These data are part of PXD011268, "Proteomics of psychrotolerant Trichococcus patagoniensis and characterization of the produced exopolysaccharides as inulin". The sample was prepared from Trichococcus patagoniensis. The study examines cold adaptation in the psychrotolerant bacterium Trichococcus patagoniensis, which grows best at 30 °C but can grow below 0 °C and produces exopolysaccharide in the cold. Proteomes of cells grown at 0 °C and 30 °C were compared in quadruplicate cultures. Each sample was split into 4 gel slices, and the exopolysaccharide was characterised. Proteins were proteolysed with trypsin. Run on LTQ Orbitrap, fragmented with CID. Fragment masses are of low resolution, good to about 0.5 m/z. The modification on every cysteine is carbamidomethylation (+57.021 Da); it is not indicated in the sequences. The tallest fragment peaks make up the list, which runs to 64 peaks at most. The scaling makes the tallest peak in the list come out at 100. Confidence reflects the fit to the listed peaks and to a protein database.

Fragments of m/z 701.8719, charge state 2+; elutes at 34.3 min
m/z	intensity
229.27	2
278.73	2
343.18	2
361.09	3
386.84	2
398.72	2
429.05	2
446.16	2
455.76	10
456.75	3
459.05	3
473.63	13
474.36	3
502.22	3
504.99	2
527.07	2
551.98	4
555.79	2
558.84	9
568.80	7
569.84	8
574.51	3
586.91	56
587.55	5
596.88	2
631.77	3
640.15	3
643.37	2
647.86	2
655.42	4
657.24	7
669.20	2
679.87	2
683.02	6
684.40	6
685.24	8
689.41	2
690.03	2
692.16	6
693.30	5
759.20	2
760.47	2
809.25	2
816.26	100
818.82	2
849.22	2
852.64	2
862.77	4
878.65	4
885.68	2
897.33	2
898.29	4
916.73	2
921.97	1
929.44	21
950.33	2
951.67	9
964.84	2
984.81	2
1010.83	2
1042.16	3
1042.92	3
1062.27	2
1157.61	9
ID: MNDLIPDVTVTGK
Assignment confidence: 0.99
Competing matches: none found
Mass error: +8.5 ppm; Species: Trichococcus patagoniensis; Neutral mass: 1401.729 Da; Stretches of unproven order: M1-N2, D7-V8, T9-K13
Fragment matches: 361.09 b3; 586.91 b5; 684.40 b6; 816.26 y8; 898.29 b8; 929.44 y9; 1157.61 y11